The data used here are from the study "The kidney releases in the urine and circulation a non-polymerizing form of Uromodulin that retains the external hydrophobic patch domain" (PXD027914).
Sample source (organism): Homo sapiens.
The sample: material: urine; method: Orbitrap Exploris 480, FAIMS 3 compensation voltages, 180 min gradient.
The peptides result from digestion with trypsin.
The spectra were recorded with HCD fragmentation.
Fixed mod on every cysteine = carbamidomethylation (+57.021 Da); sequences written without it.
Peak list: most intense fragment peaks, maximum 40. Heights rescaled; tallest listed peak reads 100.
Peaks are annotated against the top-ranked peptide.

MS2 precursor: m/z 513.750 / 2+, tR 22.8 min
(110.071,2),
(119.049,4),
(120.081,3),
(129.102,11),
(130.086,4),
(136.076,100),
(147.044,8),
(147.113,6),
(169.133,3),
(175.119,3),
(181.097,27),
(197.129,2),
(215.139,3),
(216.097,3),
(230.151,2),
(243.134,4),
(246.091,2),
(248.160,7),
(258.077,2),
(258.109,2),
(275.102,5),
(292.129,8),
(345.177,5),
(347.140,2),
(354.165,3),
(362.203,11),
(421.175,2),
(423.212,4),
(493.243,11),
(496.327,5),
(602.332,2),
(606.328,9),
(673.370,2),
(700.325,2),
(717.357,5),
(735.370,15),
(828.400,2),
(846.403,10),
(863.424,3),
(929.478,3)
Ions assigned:
| m/z | ion |
|---|---|
| 129.10 | y1-H2O |
| 130.09 | y1-NH3 |
| 136.08 | Y immonium |
| 147.11 | y1 |
| 215.14 | internal-EL-CO |
| 216.10 | internal-NT |
| 230.15 | y2-H2O |
| 243.13 | internal-EL |
| 246.09 | internal-MN |
| 248.16 | y2 |
| 258.11 | internal-QE |
| 275.10 | b2-NH3 |
| 292.13 | b2 |
| 345.18 | y3-NH3 |
| 347.14 | internal-MNT |
| 362.20 | y3 |
| 421.18 | b3 |
| 423.21 | y7-H2O^2 |
| 493.24 | y4 |
| 606.33 | y5 |
| 717.36 | y6-H2O |
| 735.37 | y6 |
| 846.40 | y7-NH3 |
| 863.42 | y7 |
Candidate peptides:
1. YQELMNTK | confident, 99%
Formula: C44H71N11O15S; Bond coverage: 7 of 7; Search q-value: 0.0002; Precursor neutral mass: 1025.485 Da; Cleavage: one end was not made by the enzyme